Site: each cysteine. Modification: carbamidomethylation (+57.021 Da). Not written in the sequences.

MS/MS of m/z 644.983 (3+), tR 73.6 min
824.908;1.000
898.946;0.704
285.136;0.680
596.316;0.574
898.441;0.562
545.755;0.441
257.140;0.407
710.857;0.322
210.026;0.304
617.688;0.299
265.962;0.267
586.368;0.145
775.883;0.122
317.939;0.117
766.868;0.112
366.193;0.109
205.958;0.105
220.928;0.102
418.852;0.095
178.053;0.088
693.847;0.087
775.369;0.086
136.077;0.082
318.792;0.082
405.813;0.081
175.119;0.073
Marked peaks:
175.119: y1 +R
586.368: y5
596.316: y10^2+
710.857: y13^2+ +GGD
775.369: y14^2+ +E
824.908: y15^2+ +V
898.441: y16^2+ +F
285.136: b2 +HF
366.193: b3-18
257.140: a2
136.077: imm(Y)
898.946: y16^2+ isotope
Proposed sequence: HFVEGGDYGNRDALINR
Assignment confidence: good
Elemental formula: C83H125N27O27; Monoisotopic mass: 1931.9238 Da; Explained intensity: 67%; Backbone bonds with an ion: 7 of 16; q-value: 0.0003; Order not shown by the fragments: G5-D7, Y8-D12, A13-N16

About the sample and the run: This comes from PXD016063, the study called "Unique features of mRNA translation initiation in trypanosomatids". The study's record names Leishmania tarentolae and Trypanosoma cruzi strain CL Brener. Proteins precipitated with ammonium acetate in methanol, trypsin digested, analysed by nanoLC-MS/MS on a Q Exactive Plus with EASY-nLC 1000. Proteins were cut into peptides with trypsin.